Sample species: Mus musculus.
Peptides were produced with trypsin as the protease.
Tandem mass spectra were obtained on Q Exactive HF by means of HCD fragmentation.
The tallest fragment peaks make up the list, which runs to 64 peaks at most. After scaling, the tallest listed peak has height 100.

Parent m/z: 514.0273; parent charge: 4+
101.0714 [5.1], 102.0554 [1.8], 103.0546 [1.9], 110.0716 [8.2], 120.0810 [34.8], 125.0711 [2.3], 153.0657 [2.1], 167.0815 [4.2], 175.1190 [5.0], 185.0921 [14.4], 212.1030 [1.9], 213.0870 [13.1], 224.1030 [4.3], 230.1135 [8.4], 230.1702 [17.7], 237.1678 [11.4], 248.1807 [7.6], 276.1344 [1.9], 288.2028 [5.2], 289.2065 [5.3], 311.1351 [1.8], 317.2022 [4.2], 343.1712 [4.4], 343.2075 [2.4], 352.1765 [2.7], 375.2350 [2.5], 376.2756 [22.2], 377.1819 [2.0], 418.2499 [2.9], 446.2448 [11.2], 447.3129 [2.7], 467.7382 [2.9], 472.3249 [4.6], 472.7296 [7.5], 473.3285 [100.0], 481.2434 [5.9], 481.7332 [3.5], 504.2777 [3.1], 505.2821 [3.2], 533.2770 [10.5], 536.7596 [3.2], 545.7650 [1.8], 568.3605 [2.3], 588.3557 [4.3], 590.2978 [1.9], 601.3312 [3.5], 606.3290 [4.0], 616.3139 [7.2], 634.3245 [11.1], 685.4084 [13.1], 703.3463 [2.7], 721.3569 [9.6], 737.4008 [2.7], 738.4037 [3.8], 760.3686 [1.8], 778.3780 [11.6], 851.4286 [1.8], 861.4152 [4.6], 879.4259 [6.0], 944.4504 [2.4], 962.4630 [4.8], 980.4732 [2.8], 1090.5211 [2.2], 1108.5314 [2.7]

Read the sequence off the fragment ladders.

The 4+ precursor at m/z 514.0273 corresponds to a neutral mass of 2052.080 Da.

The y series is read from the C-terminus and starts from water plus a proton (19.018):
y1 376.2756: +357.2578 = K(+229.16)
y2 473.3285: +97.0529 = P
y3 588.3557: +115.0272 = D
y4 685.4084: +97.0527 = P
From the last y ion to the intact peptide (MH+): 1367.68 = an unread stretch

In the b series, reading runs from the N-terminus and begins at a proton (1.007):
b1 317.2022: +316.1949 = S with the terminal +229.16
b2 446.2448: +129.0426 = E
b3 533.2770: +87.0322 = S
b4 634.3245: +101.0475 = T
b5 721.3569: +87.0324 = S
b6 778.3780: +57.0211 = G
b7 879.4259: +101.0479 = T
b8 980.4732: +101.0473 = T
b9 1108.5314: +128.0582 = Q

From b 1108.5314, y 685.4084 and the neutral mass: 260.15 = a gap consistent with F + L/I

Sequence with mass gaps: [+229.1629]-SESTSGTTQ[260.15 Da]PDPK[+229.1629].

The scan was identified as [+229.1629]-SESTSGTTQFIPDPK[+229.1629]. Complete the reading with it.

The gap of 260.15 is FI, calculated 260.152.
The whole peptide comes to 2052.078 Da, against 2052.080 measured.

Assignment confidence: 99%
Peaks accounted for:
101.0714 → Q immonium
102.0554 → E immonium
120.0810 → F immonium
185.0921 → internal PD-CO
212.1030 → internal TQ-H2O
213.0870 → internal PD
230.1135 → internal TQ
230.1702 → cleaved tag
237.1678 → y2++
276.1344 → internal QF
289.2065 → a1
317.2022 → b1
343.2075 → y4++
376.2756 → y1
377.1819 → internal TQF
418.2499 → a2
446.2448 → b2
473.3285 → y2
505.2821 → a3
533.2770 → b3
588.3557 → y3
606.3290 → a4
616.3139 → b4-H2O
634.3245 → b4
685.4084 → y4
703.3463 → b5-H2O
721.3569 → b5
760.3686 → b6-H2O
778.3780 → b6
851.4286 → a7
861.4152 → b7-H2O
879.4259 → b7
962.4630 → b8-H2O
980.4732 → b8
1090.5211 → b9-H2O
1108.5314 → b9